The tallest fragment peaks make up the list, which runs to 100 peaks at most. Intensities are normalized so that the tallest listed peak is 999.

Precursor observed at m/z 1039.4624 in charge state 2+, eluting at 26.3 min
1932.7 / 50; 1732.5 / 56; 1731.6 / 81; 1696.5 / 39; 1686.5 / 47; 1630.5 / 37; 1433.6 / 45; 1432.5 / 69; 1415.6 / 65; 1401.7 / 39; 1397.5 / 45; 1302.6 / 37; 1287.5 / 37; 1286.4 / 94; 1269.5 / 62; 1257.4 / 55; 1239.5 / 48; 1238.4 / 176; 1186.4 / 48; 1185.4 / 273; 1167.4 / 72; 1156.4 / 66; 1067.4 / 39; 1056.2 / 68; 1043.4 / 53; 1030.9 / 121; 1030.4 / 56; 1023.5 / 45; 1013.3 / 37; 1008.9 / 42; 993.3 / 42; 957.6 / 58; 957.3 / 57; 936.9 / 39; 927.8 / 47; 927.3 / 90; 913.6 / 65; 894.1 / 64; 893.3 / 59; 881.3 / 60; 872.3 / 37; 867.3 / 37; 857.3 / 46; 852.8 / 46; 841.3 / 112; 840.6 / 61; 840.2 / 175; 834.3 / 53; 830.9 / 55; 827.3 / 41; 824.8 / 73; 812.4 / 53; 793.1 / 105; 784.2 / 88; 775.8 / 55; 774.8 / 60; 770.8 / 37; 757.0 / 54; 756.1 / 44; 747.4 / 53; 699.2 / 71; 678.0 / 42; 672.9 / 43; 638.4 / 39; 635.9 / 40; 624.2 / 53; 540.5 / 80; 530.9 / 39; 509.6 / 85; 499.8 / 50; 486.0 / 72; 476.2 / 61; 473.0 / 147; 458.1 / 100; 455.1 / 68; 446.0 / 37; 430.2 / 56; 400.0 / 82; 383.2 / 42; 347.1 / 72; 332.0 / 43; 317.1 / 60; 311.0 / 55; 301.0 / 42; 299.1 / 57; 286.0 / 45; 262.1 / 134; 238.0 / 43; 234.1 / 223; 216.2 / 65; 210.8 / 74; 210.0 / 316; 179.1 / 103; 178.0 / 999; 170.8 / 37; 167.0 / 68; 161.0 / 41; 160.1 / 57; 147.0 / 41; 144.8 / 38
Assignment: TSQLTDH[+57.0215]SEETNSDELSK (fairly confident)
Chemical formula: C82H132N24O39 | Matched intensity: 31% | Backbone bonds with an ion: 12 of 17 | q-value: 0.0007 | Observed mass: 2076.910 Da
Peaks accounted for: b10 1185.4, y2 234.1, y11 1238.4, b7 840.2, y4-H2O 458.1, b11 1286.4, b8 927.3, b15 1731.6, y14++ 824.8, y3 347.1, b10-H2O 1167.4, y12 1432.5, b9 1056.2, b11-NH3 1269.5, y4 476.2, b3 317.1, y15++ 881.3, y8 893.3, b3-H2O 299.1, p-H2O++ 1030.4, b15 M+1 1732.5, b4 430.2, y11 M+1 1239.5, b10 M+1 1186.4, y12 M+1 1433.6, y1 147.0, b11 M+1 1287.5, y14-H2O 1630.5

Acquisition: The peptides come from proteins digested with trypsin. Dissociation method: HCD. The fragment scans are low resolution (about ±0.5 m/z).